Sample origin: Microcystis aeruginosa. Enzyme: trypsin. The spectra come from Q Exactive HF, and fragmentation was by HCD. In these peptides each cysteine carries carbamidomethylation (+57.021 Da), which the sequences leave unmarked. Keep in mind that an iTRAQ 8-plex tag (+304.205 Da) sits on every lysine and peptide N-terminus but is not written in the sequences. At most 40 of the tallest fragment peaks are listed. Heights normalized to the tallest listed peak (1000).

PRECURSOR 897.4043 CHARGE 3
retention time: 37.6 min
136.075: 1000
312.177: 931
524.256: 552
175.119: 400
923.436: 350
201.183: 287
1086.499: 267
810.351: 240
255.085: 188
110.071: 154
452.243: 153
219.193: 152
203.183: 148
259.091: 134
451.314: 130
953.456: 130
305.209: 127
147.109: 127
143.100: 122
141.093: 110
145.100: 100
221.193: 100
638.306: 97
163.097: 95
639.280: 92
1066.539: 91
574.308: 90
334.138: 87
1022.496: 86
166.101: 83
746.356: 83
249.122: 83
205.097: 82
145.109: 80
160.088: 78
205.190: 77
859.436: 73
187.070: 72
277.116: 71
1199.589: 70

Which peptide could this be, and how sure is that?
M[Oxidation]AN[Deamidated]GDLYLFGEFEQDDPDHR - 95%

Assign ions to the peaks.
- 110.071: imm. H
- 136.075: imm. Y
- 175.119: y1+
- 187.070: internal AN[Deamidated]
- 205.097: y3-H2O++
- 249.122: internal EF-CO
- 277.116: internal EF
- 305.209: intact tag
- 312.177: y2+
- 334.138: internal FGE
- 452.243: b1+
- 524.256: y4+
- 574.308: b3-CH4SO+
- 638.306: b3+
- 639.280: y5+
- 746.356: b5-CH4SO+
- 810.351: b5+
- 859.436: b6-CH4SO+
- 923.436: b6+
- 1022.496: b7-CH4SO+
- 1086.499: b7+
- 1199.589: b8+

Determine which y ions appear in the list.
y1, y2, y4 and y5.

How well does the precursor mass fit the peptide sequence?
The calculated m/z comes out at 897.4042, for an error of +0.1 ppm.